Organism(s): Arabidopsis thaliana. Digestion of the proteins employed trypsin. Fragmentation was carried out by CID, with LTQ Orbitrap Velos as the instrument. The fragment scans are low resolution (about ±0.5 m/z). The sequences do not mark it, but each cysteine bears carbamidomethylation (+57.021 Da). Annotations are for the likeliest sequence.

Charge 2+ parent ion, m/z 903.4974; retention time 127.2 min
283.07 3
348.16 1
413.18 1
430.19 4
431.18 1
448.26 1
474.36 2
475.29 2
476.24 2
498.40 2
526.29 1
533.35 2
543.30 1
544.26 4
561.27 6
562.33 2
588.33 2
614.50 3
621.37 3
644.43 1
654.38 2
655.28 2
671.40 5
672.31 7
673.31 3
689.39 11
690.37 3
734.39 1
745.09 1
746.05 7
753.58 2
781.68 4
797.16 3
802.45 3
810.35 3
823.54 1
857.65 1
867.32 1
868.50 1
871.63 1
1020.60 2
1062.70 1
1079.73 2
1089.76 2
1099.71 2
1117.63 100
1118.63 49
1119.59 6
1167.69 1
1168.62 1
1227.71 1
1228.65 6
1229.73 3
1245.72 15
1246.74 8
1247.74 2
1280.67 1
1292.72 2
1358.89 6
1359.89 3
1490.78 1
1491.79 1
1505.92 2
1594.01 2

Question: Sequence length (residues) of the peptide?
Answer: Number of residues: 16.

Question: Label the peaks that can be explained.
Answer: 474.36 y4, 621.37 y5, 1020.60 y9, 1117.63 y10, 1245.72 y11, 1358.89 y12, 753.58 y13++, 797.16 y14++, 561.27 b5, 689.39 b6, 1099.71 y10-H2O, 1228.65 y11-NH3, 614.50 y11-H2O++, 283.07 b3-H2O, 430.19 b4-H2O, 544.26 b5-NH3, 671.40 b6-H2O, 672.31 b6-NH3, 562.33 b5 isotope, 673.31 b6-NH3 isotope, 690.37 b6 isotope, 1118.63 y10 isotope, 1229.73 y11-NH3 isotope, 1246.74 y11 isotope, 1359.89 y12 isotope

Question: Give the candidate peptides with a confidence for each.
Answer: NVSFLQPDGNIFTIIK
How sure: 99%

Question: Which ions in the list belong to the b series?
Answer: b5 and b6.

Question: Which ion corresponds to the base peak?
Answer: m/z 1117.63 is assigned as y10, that is, the last 10 residues (PDGNIFTIIK), charge 1+.

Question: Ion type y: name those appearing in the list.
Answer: y4, y5, y9, y10, y11, y12, y13 and y14.

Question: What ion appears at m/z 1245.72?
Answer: The peak at m/z 1245.72 is assigned to y11, which represents the last 11 residues (QPDGNIFTIIK), charge 1+.